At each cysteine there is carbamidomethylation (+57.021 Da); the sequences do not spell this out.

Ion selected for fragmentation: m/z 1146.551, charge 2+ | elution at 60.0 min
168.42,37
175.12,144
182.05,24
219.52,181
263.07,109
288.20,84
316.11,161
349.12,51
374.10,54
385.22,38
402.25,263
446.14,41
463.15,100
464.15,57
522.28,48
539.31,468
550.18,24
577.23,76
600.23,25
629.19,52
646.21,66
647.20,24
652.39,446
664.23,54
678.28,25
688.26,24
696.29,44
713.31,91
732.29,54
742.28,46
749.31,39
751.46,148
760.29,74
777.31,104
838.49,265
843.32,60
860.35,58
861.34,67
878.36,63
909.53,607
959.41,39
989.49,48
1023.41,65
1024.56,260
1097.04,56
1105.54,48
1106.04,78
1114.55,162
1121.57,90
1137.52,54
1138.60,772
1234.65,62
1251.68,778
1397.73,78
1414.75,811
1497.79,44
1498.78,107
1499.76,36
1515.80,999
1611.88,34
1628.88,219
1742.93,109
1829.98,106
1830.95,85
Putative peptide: AEDM[Oxidation]SNLTYLNDASVLHNLR
Assignment confidence: 0.99
Also possible: none close
Chemical formula: C96H154N28O35S
Theoretical neutral mass: 2291.0852 Da
Intensity explained: 83%
Bond coverage: 16 of 19
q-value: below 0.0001
Order not fixed by the main ion series: A1-D3, N11-D12
Ion assignments:
- 175.12: y1
- 263.07: internal DM[Oxidation]
- 288.20: y2
- 316.11: b3
- 349.12: internal M[Oxidation]SN
- 385.22: y3-NH3
- 402.25: y3
- 463.15: b4
- 464.15: internal DM[Oxidation]SN
- 522.28: y4-NH3
- 539.31: y4
- 550.18: b5
- 600.23: b6-CH4SO
- 646.21: b6-H2O
- 647.20: b6-NH3
- 652.39: y5
- 664.23: b6
- 713.31: b7-CH4SO
- 749.31: a7
- 751.46: y6
- 760.29: b7-NH3
- 777.31: b7
- 838.49: y7
- 860.35: b8-H2O
- 878.36: b8
- 909.53: y8
- 1023.41: b9-H2O
- 1114.55: precursor-CH4SO++
- 1121.57: y10-NH3
- 1138.60: y10
- 1234.65: y11-NH3
- 1251.68: y11
- 1397.73: y12-NH3
- 1414.75: y12
- 1497.79: y13-H2O
- 1498.78: y13-NH3
- 1515.80: y13
- 1628.88: y14
- 1742.93: y15

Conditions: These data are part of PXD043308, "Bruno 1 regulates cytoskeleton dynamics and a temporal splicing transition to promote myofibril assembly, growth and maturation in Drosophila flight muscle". Sample: Drosophila melanogaster. Recorded for this sample: material: flight muscle. Digestion protease: trypsin. Instrument used: Q Exactive HF. Fragmentation used: HCD.